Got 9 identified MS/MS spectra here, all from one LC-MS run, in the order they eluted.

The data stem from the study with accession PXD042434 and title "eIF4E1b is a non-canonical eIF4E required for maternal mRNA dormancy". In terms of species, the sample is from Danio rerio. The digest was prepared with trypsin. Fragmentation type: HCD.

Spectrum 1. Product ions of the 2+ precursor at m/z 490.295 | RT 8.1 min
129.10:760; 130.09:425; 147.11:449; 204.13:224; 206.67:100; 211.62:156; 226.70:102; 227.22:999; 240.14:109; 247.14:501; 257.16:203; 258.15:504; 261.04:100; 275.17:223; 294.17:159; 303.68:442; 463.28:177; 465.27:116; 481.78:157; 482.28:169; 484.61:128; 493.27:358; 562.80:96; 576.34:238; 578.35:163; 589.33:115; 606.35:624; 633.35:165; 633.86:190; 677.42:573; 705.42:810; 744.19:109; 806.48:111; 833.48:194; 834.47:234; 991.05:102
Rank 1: RHQALVQK
Reliability: 99%
PTMs: none | Bonds covered: 5 of 7 | From protein: Large ribosomal subunit protein bL21m (mrpl21, Q05AN2)
Peak annotations:
129.10:760 "y1-H2O"; 130.09:425 "y1-NH3"; 147.11:449 "y1"; 204.13:224 "n/a"; 206.67:100 "n/a"; 211.62:156 "n/a"; 226.70:102 "n/a"; 227.22:999 "n/a"; 240.14:109 "n/a"; 247.14:501 "b4^2"; 257.16:203 "y2-H2O"; 258.15:504 "y2-NH3"; 261.04:100 "n/a"; 275.17:223 "y2"; 294.17:159 "b2"; 303.68:442 "b5^2"; 463.28:177 "n/a"; 465.27:116 "a4"; 481.78:157 "parent-NH3^2"; 482.28:169 "parent-NH3^2 isotope"; 484.61:128 "n/a"; 493.27:358 "b4"; 562.80:96 "n/a"; 576.34:238 "n/a"; 578.35:163 "a5"; 589.33:115 "b5-NH3"; 606.35:624 "b5"; 633.35:165 "n/a"; 633.86:190 "n/a"; 677.42:573 "a6"; 705.42:810 "b6"; 744.19:109 "n/a"; 806.48:111 "n/a"; 833.48:194 "b7"; 834.47:234 "n/a"; 991.05:102 "n/a"

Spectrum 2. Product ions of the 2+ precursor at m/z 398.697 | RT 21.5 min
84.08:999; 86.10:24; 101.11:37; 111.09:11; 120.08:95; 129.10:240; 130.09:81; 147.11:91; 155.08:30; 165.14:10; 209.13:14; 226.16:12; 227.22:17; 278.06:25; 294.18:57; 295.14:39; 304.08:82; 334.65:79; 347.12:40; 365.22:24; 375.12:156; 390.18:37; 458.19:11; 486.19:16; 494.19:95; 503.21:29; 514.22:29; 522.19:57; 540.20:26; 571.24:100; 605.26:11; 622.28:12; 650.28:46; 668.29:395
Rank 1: KPGC[+45.9877]AFK
Reliability: 90%
From protein: Uncharacterized protein isoform X1 (LOC137489063, A0AC58IMU1)
Peak annotations:
84.08:999 "imm K-NH3"; 86.10:24 "n/a"; 101.11:37 "a1"; 111.09:11 "n/a"; 120.08:95 "imm F"; 129.10:240 "y1-H2O"; 130.09:81 "y1-NH3"; 147.11:91 "y1"; 155.08:30 "n/a"; 165.14:10 "n/a"; 209.13:14 "b2-NH3"; 226.16:12 "b2"; 227.22:17 "n/a"; 278.06:25 "GC[+45.9877]A internal"; 294.18:57 "y2"; 295.14:39 "n/a"; 304.08:82 "PGC[+45.9877] internal"; 334.65:79 "y6^2"; 347.12:40 "n/a"; 365.22:24 "y3"; 375.12:156 "PGC[+45.9877]A internal"; 390.18:37 "parent-NH3^2"; 458.19:11 "n/a"; 486.19:16 "b5-NH3"; 494.19:95 "n/a"; 503.21:29 "b5"; 514.22:29 "y4"; 522.19:57 "PGC[+45.9877]AF internal"; 540.20:26 "n/a"; 571.24:100 "y5"; 605.26:11 "n/a"; 622.28:12 "a6"; 650.28:46 "b6"; 668.29:395 "y6"

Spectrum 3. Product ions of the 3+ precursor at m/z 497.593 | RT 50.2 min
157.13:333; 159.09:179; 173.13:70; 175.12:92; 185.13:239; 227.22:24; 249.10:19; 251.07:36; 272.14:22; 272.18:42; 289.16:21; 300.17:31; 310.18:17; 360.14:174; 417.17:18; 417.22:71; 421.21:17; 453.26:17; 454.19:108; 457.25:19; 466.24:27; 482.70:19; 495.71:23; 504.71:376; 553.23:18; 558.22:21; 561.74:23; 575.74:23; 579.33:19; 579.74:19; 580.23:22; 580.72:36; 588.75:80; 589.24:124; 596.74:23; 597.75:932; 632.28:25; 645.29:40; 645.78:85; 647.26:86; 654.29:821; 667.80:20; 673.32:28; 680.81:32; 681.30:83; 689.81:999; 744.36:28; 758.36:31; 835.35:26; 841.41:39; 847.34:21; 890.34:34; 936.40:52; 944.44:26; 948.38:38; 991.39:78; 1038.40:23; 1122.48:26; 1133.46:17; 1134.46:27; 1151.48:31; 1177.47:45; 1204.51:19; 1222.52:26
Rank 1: TVQHLAPATDFYK
Reliability: 90%
PTMs: none | Bonds covered: 7 of 12 | From protein: Protein transport protein Sec24B isoform X1 (sec24b, A0ACD6B5M5)
Peak annotations:
157.13:333 "n/a"; 159.09:179 "n/a"; 173.13:70 "a2"; 175.12:92 "n/a"; 185.13:239 "n/a"; 227.22:24 "n/a"; 249.10:19 "n/a"; 251.07:36 "n/a"; 272.14:22 "n/a"; 272.18:42 "n/a"; 289.16:21 "n/a"; 300.17:31 "n/a"; 310.18:17 "y2"; 360.14:174 "n/a"; 417.17:18 "n/a"; 417.22:71 "n/a"; 421.21:17 "y7^2"; 453.26:17 "n/a"; 454.19:108 "n/a"; 457.25:19 "y3"; 466.24:27 "b4"; 482.70:19 "n/a"; 495.71:23 "n/a"; 504.71:376 "n/a"; 553.23:18 "n/a"; 558.22:21 "n/a"; 561.74:23 "n/a"; 575.74:23 "n/a"; 579.33:19 "b5"; 579.74:19 "n/a"; 580.23:22 "n/a"; 580.72:36 "n/a"; 588.75:80 "n/a"; 589.24:124 "n/a"; 596.74:23 "n/a"; 597.75:932 "n/a"; 632.28:25 "n/a"; 645.29:40 "n/a"; 645.78:85 "n/a"; 647.26:86 "n/a"; 654.29:821 "n/a"; 667.80:20 "n/a"; 673.32:28 "y5"; 680.81:32 "n/a"; 681.30:83 "n/a"; 689.81:999 "n/a"; 744.36:28 "y6"; 758.36:31 "n/a"; 835.35:26 "n/a"; 841.41:39 "y7"; 847.34:21 "n/a"; 890.34:34 "n/a"; 936.40:52 "n/a"; 944.44:26 "n/a"; 948.38:38 "n/a"; 991.39:78 "n/a"; 1038.40:23 "n/a"; 1122.48:26 "n/a"; 1133.46:17 "n/a"; 1134.46:27 "n/a"; 1151.48:31 "n/a"; 1177.47:45 "n/a"; 1204.51:19 "n/a"; 1222.52:26 "n/a"

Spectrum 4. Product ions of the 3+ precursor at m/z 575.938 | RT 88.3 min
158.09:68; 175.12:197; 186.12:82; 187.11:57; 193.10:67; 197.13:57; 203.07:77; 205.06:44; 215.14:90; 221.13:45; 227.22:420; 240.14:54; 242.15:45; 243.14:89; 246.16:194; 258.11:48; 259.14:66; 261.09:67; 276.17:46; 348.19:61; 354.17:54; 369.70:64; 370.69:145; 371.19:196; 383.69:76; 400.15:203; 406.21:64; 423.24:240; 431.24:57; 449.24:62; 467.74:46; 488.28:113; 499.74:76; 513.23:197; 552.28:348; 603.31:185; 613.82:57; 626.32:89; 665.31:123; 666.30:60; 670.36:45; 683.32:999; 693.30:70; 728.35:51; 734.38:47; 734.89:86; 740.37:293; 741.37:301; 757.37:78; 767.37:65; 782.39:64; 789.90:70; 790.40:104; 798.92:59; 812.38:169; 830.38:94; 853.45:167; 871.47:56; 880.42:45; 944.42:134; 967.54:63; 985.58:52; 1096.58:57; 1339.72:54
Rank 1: LC[+45.9877]HLLGM[+15.9949]NVMEFTR
Reliability: 90%
From protein: Myosin-10 isoform X1 (myh10, A0A8M3BA62)
Peak annotations:
158.09:68 "y1-NH3"; 175.12:197 "y1"; 186.12:82 "n/a"; 187.11:57 "n/a"; 193.10:67 "n/a"; 197.13:57 "n/a"; 203.07:77 "n/a"; 205.06:44 "n/a"; 215.14:90 "n/a"; 221.13:45 "n/a"; 227.22:420 "n/a"; 240.14:54 "n/a"; 242.15:45 "n/a"; 243.14:89 "n/a"; 246.16:194 "n/a"; 258.11:48 "n/a"; 259.14:66 "y2-NH3"; 261.09:67 "n/a"; 276.17:46 "y2"; 348.19:61 "n/a"; 354.17:54 "n/a"; 369.70:64 "n/a"; 370.69:145 "n/a"; 371.19:196 "n/a"; 383.69:76 "n/a"; 400.15:203 "b3"; 406.21:64 "y3-NH3"; 423.24:240 "y3"; 431.24:57 "LLGM[+15.9949] internal"; 449.24:62 "n/a"; 467.74:46 "n/a"; 488.28:113 "n/a"; 499.74:76 "n/a"; 513.23:197 "b4"; 552.28:348 "y4"; 603.31:185 "n/a"; 613.82:57 "n/a"; 626.32:89 "b5"; 665.31:123 "n/a"; 666.30:60 "y5-NH3"; 670.36:45 "n/a"; 683.32:999 "y5"; 693.30:70 "n/a"; 728.35:51 "n/a"; 734.38:47 "n/a"; 734.89:86 "n/a"; 740.37:293 "n/a"; 741.37:301 "n/a"; 757.37:78 "n/a"; 767.37:65 "n/a"; 782.39:64 "y6"; 789.90:70 "n/a"; 790.40:104 "n/a"; 798.92:59 "n/a"; 812.38:169 "n/a"; 830.38:94 "b7"; 853.45:167 "n/a"; 871.47:56 "n/a"; 880.42:45 "b8-CH4SO"; 944.42:134 "b8"; 967.54:63 "n/a"; 985.58:52 "n/a"; 1096.58:57 "n/a"; 1339.72:54 "n/a"
Probably co-isolated: KQELEEILHDLEAR, 3+, precursor 574.97. Ions: y2 246.16, y4 488.28, y5 603.31, y6 740.37, b6 757.37, y7 853.45

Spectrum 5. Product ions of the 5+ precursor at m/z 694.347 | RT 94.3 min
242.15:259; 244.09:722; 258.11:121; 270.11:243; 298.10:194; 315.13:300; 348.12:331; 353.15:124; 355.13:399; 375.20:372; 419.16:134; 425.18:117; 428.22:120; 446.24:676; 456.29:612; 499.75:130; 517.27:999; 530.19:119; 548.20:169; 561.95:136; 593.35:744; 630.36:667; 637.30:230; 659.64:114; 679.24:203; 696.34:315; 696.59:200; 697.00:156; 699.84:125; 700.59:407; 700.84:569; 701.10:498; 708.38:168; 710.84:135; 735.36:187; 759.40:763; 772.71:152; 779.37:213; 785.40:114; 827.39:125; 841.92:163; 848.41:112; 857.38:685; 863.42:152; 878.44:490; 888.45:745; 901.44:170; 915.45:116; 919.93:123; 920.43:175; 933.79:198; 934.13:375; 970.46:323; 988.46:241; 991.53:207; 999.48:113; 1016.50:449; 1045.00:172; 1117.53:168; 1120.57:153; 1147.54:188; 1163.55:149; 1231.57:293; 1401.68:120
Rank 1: LLQDAGAPDGTLNIIHGQHDAVNFIC[+45.9877]DHPAIR
Reliability: 90%
From protein: Methylmalonate-semialdehyde/malonate-semialdehyde dehydrogenase [acylating], mitochondrial (aldh6a1, Q6DHT4)
Peak annotations:
242.15:259 "n/a"; 244.09:722 "DAG internal"; 258.11:121 "n/a"; 270.11:243 "PDG internal"; 298.10:194 "n/a"; 315.13:300 "QDA internal"; 348.12:331 "n/a"; 353.15:124 "n/a"; 355.13:399 "n/a"; 375.20:372 "n/a"; 419.16:134 "n/a"; 425.18:117 "n/a"; 428.22:120 "LQDA internal"; 446.24:676 "n/a"; 456.29:612 "y4"; 499.75:130 "n/a"; 517.27:999 "n/a"; 530.19:119 "n/a"; 548.20:169 "n/a"; 561.95:136 "n/a"; 593.35:744 "y5"; 630.36:667 "n/a"; 637.30:230 "n/a"; 659.64:114 "n/a"; 679.24:203 "n/a"; 696.34:315 "n/a"; 696.59:200 "n/a"; 697.00:156 "y18^3"; 699.84:125 "n/a"; 700.59:407 "n/a"; 700.84:569 "n/a"; 701.10:498 "n/a"; 708.38:168 "y6"; 710.84:135 "n/a"; 735.36:187 "n/a"; 759.40:763 "n/a"; 772.71:152 "y20^3"; 779.37:213 "n/a"; 785.40:114 "n/a"; 827.39:125 "y14^2"; 841.92:163 "n/a"; 848.41:112 "n/a"; 857.38:685 "y7"; 863.42:152 "b9-H2O"; 878.44:490 "n/a"; 888.45:745 "n/a"; 901.44:170 "y24^3"; 915.45:116 "n/a"; 919.93:123 "y16^2"; 920.43:175 "y16^2 isotope"; 933.79:198 "y25^3"; 934.13:375 "y25^3 isotope"; 970.46:323 "y8"; 988.46:241 "y17^2"; 991.53:207 "n/a"; 999.48:113 "n/a"; 1016.50:449 "n/a"; 1045.00:172 "y18^2"; 1117.53:168 "y9"; 1120.57:153 "n/a"; 1147.54:188 "n/a"; 1163.55:149 "n/a"; 1231.57:293 "y10"; 1401.68:120 "y12"
Probably co-isolated: SMEAEM[Oxidation]IQMQEELAAAER, 3+, precursor 694.98. Ions: b3 348.12, y3 375.20, b4 419.16, y4 446.24, y5 517.27, b5 548.20, y6 630.36, y7 759.40, y8 888.45, y9 1016.50, y10 1147.54

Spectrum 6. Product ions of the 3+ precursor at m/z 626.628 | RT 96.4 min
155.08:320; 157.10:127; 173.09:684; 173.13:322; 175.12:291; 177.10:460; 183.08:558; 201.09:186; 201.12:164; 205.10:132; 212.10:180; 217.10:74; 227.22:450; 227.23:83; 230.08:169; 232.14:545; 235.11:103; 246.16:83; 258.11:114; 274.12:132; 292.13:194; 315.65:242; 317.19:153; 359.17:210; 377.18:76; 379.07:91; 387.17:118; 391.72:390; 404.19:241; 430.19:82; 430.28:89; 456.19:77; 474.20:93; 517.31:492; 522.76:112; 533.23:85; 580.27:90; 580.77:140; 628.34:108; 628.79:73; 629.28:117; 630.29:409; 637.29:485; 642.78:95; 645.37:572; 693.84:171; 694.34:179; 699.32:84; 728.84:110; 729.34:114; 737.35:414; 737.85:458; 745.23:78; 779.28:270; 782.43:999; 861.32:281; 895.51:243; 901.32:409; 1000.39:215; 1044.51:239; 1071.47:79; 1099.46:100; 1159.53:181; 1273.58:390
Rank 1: EAGFSLNDC[+45.9877]IHQSLAAR
Reliability: 90%
From protein: calpain-2 (capn2a, Q5BLH5)
Peak annotations:
155.08:320 "n/a"; 157.10:127 "n/a"; 173.09:684 "a2"; 173.13:322 "SL-CO internal"; 175.12:291 "y1"; 177.10:460 "GF-CO internal"; 183.08:558 "b2-H2O"; 201.09:186 "b2"; 201.12:164 "SL internal"; 205.10:132 "GF internal"; 212.10:180 "n/a"; 217.10:74 "FS-H2O internal"; 227.22:450 "n/a"; 227.23:83 "n/a"; 230.08:169 "ND internal"; 232.14:545 "n/a"; 235.11:103 "FS internal"; 246.16:83 "y2"; 258.11:114 "b3"; 274.12:132 "GFS-H2O internal"; 292.13:194 "GFS internal"; 315.65:242 "n/a"; 317.19:153 "y3"; 359.17:210 "n/a"; 377.18:76 "n/a"; 379.07:91 "NDC[+45.9877] internal"; 387.17:118 "b4-H2O"; 391.72:390 "y7^2"; 404.19:241 "n/a"; 430.19:82 "SLND internal"; 430.28:89 "y4"; 456.19:77 "n/a"; 474.20:93 "b5-H2O"; 517.31:492 "y5"; 522.76:112 "y9^2"; 533.23:85 "n/a"; 580.27:90 "y10^2"; 580.77:140 "n/a"; 628.34:108 "y6-NH3"; 628.79:73 "y11-NH3^2"; 629.28:117 "n/a"; 630.29:409 "n/a"; 637.29:485 "y11^2"; 642.78:95 "n/a"; 645.37:572 "y6"; 693.84:171 "y12^2"; 694.34:179 "y12^2 isotope"; 699.32:84 "n/a"; 728.84:110 "y13-NH3^2"; 729.34:114 "y13-NH3^2 isotope"; 737.35:414 "y13^2"; 737.85:458 "y13^2 isotope"; 745.23:78 "n/a"; 779.28:270 "n/a"; 782.43:999 "y7"; 861.32:281 "n/a"; 895.51:243 "y8"; 901.32:409 "n/a"; 1000.39:215 "n/a"; 1044.51:239 "y9"; 1071.47:79 "n/a"; 1099.46:100 "n/a"; 1159.53:181 "y10"; 1273.58:390 "y11"

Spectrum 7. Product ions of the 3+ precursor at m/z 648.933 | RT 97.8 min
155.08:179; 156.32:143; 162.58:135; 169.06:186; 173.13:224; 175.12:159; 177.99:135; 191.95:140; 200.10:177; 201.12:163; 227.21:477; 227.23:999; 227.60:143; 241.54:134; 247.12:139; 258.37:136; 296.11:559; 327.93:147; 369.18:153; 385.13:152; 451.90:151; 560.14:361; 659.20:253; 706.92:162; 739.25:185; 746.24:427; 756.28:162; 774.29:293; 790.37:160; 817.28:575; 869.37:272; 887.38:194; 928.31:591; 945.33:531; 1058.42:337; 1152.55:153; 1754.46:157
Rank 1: EGESQENIIQASVC[+45.9877]DC[+45.9877]K
Reliability: 90%
From protein: Cadherin-1 (cdh1, Q90Z37)
Peak annotations:
155.08:179 "n/a"; 156.32:143 "n/a"; 162.58:135 "n/a"; 169.06:186 "b2-H2O"; 173.13:224 "n/a"; 175.12:159 "n/a"; 177.99:135 "n/a"; 191.95:140 "n/a"; 200.10:177 "QA internal"; 201.12:163 "n/a"; 227.21:477 "n/a"; 227.23:999 "n/a"; 227.60:143 "n/a"; 241.54:134 "n/a"; 247.12:139 "n/a"; 258.37:136 "n/a"; 296.11:559 "y2"; 327.93:147 "n/a"; 369.18:153 "n/a"; 385.13:152 "b4-H2O"; 451.90:151 "n/a"; 560.14:361 "y4"; 659.20:253 "y5"; 706.92:162 "n/a"; 739.25:185 "n/a"; 746.24:427 "y6"; 756.28:162 "b7-H2O"; 774.29:293 "b7"; 790.37:160 "n/a"; 817.28:575 "y7"; 869.37:272 "b8-H2O"; 887.38:194 "b8"; 928.31:591 "y8-NH3"; 945.33:531 "y8"; 1058.42:337 "y9"; 1152.55:153 "n/a"; 1754.46:157 "n/a"

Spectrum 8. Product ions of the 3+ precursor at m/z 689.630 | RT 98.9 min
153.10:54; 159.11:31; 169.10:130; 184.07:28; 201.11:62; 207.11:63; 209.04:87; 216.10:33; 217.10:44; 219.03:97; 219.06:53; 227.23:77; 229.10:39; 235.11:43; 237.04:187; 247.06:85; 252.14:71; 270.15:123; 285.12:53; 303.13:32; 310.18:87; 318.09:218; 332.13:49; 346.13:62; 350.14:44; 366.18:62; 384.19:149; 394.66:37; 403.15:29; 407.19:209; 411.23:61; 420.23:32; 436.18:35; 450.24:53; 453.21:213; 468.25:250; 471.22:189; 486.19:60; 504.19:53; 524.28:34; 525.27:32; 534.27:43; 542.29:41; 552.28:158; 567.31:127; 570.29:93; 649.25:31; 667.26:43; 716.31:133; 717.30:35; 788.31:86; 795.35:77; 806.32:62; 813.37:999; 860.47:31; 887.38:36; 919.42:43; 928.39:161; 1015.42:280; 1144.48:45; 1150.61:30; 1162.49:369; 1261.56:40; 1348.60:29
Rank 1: C[+45.9877]SVPATNSVFSDPC[+45.9877]VGTYK
Reliability: 90%
Peak annotations:
153.10:54 "n/a"; 159.11:31 "n/a"; 169.10:130 "PA internal"; 184.07:28 "n/a"; 201.11:62 "n/a"; 207.11:63 "FS-CO internal"; 209.04:87 "a2"; 216.10:33 "TN internal"; 217.10:44 "FS-H2O internal"; 219.03:97 "b2-H2O"; 219.06:53 "PC[+45.9877]-CO internal"; 227.23:77 "n/a"; 229.10:39 "n/a"; 235.11:43 "FS internal"; 237.04:187 "b2"; 247.06:85 "PC[+45.9877] internal"; 252.14:71 "PAT-H2O internal"; 270.15:123 "PAT internal"; 285.12:53 "TNS-H2O internal"; 303.13:32 "TNS internal"; 310.18:87 "y2"; 318.09:218 "b3-H2O"; 332.13:49 "FSD-H2O internal"; 346.13:62 "PC[+45.9877]V internal"; 350.14:44 "FSD internal"; 366.18:62 "n/a"; 384.19:149 "PATN internal"; 394.66:37 "n/a"; 403.15:29 "PC[+45.9877]VG internal"; 407.19:209 "y7^2"; 411.23:61 "y3"; 420.23:32 "n/a"; 436.18:35 "n/a"; 450.24:53 "y4-H2O"; 453.21:213 "n/a"; 468.25:250 "y4"; 471.22:189 "PATNS internal"; 486.19:60 "b5-H2O"; 504.19:53 "b5"; 524.28:34 "n/a"; 525.27:32 "n/a"; 534.27:43 "n/a"; 542.29:41 "n/a"; 552.28:158 "n/a"; 567.31:127 "y5"; 570.29:93 "PATNSV internal"; 649.25:31 "n/a"; 667.26:43 "PC[+45.9877]VGTY internal"; 716.31:133 "y6"; 717.30:35 "n/a"; 788.31:86 "b8-H2O"; 795.35:77 "y7-H2O"; 806.32:62 "b8"; 813.37:999 "y7"; 860.47:31 "n/a"; 887.38:36 "b9-H2O"; 919.42:43 "n/a"; 928.39:161 "y8"; 1015.42:280 "y9"; 1144.48:45 "y10-H2O"; 1150.61:30 "n/a"; 1162.49:369 "y10"; 1261.56:40 "y11"; 1348.60:29 "y12"

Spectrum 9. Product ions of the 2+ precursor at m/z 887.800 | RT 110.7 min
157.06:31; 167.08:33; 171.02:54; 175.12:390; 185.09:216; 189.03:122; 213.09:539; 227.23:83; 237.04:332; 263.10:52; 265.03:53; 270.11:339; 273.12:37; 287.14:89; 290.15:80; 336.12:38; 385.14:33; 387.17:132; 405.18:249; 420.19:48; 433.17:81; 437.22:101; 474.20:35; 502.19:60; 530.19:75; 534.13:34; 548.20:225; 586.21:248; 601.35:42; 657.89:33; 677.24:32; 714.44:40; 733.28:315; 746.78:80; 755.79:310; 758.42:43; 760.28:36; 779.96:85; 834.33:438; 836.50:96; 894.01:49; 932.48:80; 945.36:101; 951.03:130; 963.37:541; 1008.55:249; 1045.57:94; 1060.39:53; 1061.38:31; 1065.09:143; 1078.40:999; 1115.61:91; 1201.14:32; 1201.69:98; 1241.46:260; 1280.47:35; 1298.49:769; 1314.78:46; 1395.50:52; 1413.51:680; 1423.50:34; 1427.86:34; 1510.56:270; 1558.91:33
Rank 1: DC[+45.9877]PDGYDETFC[+45.9877]FDR
Reliability: 90%
From protein: Uncharacterized protein si:dkey-88l16.3 isoform X1 (si:dkey-88l16.3, A0AC58GLH5)
Peak annotations:
157.06:31 "n/a"; 167.08:33 "n/a"; 171.02:54 "n/a"; 175.12:390 "y1"; 185.09:216 "PD-CO internal"; 189.03:122 "n/a"; 213.09:539 "PD internal"; 227.23:83 "n/a"; 237.04:332 "a2"; 263.10:52 "FD internal"; 265.03:53 "b2"; 270.11:339 "PDG internal"; 273.12:37 "y2-NH3"; 287.14:89 "n/a"; 290.15:80 "y2"; 336.12:38 "DGY internal"; 385.14:33 "n/a"; 387.17:132 "n/a"; 405.18:249 "n/a"; 420.19:48 "y3-NH3"; 433.17:81 "PDGY internal"; 437.22:101 "y3"; 474.20:35 "n/a"; 502.19:60 "n/a"; 530.19:75 "n/a"; 534.13:34 "b5"; 548.20:225 "PDGYD internal"; 586.21:248 "y4"; 601.35:42 "n/a"; 657.89:33 "n/a"; 677.24:32 "PDGYDE internal"; 714.44:40 "n/a"; 733.28:315 "y5"; 746.78:80 "y12-H2O^2"; 755.79:310 "y12^2"; 758.42:43 "n/a"; 760.28:36 "n/a"; 779.96:85 "n/a"; 834.33:438 "y6"; 836.50:96 "n/a"; 894.01:49 "n/a"; 932.48:80 "n/a"; 945.36:101 "y7-H2O"; 951.03:130 "n/a"; 963.37:541 "y7"; 1008.55:249 "n/a"; 1045.57:94 "n/a"; 1060.39:53 "y8-H2O"; 1061.38:31 "y8-NH3"; 1065.09:143 "n/a"; 1078.40:999 "y8"; 1115.61:91 "n/a"; 1201.14:32 "n/a"; 1201.69:98 "n/a"; 1241.46:260 "y9"; 1280.47:35 "y10-H2O"; 1298.49:769 "y10"; 1314.78:46 "n/a"; 1395.50:52 "y11-H2O"; 1413.51:680 "y11"; 1423.50:34 "n/a"; 1427.86:34 "n/a"; 1510.56:270 "y12"; 1558.91:33 "n/a"